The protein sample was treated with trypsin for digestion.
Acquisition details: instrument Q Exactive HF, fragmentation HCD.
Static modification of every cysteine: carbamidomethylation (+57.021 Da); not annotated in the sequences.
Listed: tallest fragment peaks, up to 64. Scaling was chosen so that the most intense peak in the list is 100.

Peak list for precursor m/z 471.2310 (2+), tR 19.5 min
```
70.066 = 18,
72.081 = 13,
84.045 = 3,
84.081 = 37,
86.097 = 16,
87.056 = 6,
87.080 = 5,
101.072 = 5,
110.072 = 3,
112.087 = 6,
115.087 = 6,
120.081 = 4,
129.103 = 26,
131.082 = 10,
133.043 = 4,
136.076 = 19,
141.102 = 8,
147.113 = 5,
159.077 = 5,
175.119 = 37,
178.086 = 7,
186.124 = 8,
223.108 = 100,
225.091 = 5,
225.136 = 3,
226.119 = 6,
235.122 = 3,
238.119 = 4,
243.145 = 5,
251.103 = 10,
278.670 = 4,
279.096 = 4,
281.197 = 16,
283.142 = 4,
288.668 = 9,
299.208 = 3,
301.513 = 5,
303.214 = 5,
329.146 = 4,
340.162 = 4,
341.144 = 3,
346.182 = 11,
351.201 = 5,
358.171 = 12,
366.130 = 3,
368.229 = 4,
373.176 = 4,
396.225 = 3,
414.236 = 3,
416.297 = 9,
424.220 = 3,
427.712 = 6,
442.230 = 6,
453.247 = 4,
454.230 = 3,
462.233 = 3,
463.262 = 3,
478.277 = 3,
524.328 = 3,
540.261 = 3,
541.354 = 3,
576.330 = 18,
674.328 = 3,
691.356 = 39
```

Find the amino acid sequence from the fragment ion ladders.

For precursor m/z 471.2310 and charge 2+: neutral mass 940.447 Da.

y series, reading in from the C-terminus, initial value water plus a proton (19.018):
y1 175.119: +156.101 = R
y2 303.214: +128.095 = K
y3 416.297: +113.083 = L/I
y4 576.330: +160.033 = C(+57.02)
y5 691.356: +115.026 = a mass that would fit D
MH+ minus the last y ion: 250.10 = a mass that would fit S + Y

b fragments, read from the N-terminus, starting with one proton (1.007):
b2 251.103: +250.096 = a mass that would fit S + Y
b3 366.130: +115.027 = a mass that would fit D

Result: [250.096][115.027]CLKR, incomplete where a mass is shown. Mass does not tell L from I, so L stands for either.

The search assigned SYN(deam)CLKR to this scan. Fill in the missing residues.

250.096: SY, 250.095 by calculation
115.027: N(deam), 115.027 by calculation
Total: 940.444 Da calculated, 940.447 Da from the precursor.

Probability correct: 99%
Ions assigned: 175.119 y1; 303.214 y2; 416.297 y3; 576.330 y4; 288.668 y4++; 691.356 y5; 346.182 y5++; 427.712 y6++; 251.103 b2; 366.130 b3; 674.328 y5-NH3; 223.108 a2; 279.096 internal YN(deam); 84.081 Imm-K-NH3; 86.097 Imm-L/I; 112.087 Imm-R-NH3; 133.043 Imm-C(cam); 136.076 Imm-Y